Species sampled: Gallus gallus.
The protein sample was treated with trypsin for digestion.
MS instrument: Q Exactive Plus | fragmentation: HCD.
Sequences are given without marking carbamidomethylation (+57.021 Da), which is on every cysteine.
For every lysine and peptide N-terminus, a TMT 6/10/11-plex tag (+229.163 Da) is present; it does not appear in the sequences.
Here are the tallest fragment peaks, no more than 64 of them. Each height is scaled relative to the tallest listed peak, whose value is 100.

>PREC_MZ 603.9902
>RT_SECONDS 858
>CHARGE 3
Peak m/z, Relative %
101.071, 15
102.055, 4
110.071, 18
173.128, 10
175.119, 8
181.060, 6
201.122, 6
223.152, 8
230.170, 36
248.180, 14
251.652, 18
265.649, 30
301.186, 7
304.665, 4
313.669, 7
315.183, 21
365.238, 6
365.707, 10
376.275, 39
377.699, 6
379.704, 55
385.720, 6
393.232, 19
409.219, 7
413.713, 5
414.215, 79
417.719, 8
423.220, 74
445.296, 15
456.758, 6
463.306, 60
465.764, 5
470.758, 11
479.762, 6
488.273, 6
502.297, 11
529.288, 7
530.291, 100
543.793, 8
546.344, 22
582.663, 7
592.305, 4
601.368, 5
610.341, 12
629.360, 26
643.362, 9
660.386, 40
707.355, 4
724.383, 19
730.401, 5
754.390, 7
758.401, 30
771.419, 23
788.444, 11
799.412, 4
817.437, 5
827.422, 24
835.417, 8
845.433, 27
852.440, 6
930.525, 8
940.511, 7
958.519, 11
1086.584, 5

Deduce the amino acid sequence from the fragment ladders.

Taking the precursor at m/z 603.9902 with its charge of 3+, we get a neutral mass of 1808.949 Da.

Reading the y ions from the C-terminus, with water plus a proton (19.018) as the start:
y1 376.275: +357.257 = K(+229.16)
y2 463.306: +87.031 = S
y3 610.341: +147.035 = M(+15.99)
y4 724.383: +114.042 = N
y5 852.440: +128.057 = Q
From the final y ion to the full peptide (MH+): 957.52 = a stretch of undetermined residues

b-ion series, N-terminus onward, starting at 1.007 (a proton):
b1 393.232: +392.225 = Y with the terminal +229.16
b2 530.291: +137.059 = H
b3 629.360: +99.069 = V
b4 758.401: +129.041 = E
b5 845.433: +87.032 = S
b6 958.519: +113.086 = L/I
b7 1086.584: +128.065 = Q

This spectrum was matched to YHVESLQNM[Oxidation]SK, which has a computed mass of 1808.950 Da. Telling L from I takes more than these masses.

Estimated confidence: almost certain
Peak annotations: 101.071 = Imm-Q, 102.055 = Imm-E, 110.071 = Imm-H, 173.128 = int. SL-CO, 201.122 = int. SL, 223.152 = y2-H2O²⁺, 230.170 = whole tag, 265.649 = b2²⁺, 315.183 = b3²⁺, 365.238 = a1, 376.275 = y1, 379.704 = b4²⁺, 393.232 = b1, 414.215 = b5-H2O²⁺, 417.719 = y5-H2O²⁺, 423.220 = b5²⁺, 445.296 = y2-H2O, 463.306 = y2, 470.758 = b6-H2O²⁺, 479.762 = b6²⁺, 502.297 = a2, 530.291 = b2, 543.793 = b7²⁺, 546.344 = y3-CH4SO, 592.305 = b8-NH3²⁺, 601.368 = a3, 610.341 = y3, 629.360 = b3, 660.386 = y4-CH4SO, 707.355 = y4-NH3, 724.383 = y4, 730.401 = a4, 758.401 = b4, 788.444 = y5-CH4SO, 817.437 = a5, 827.422 = b5-H2O, 835.417 = y5-NH3, 845.433 = b5, 852.440 = y5, 930.525 = a6, 940.511 = b6-H2O, 958.519 = b6, 1086.584 = b7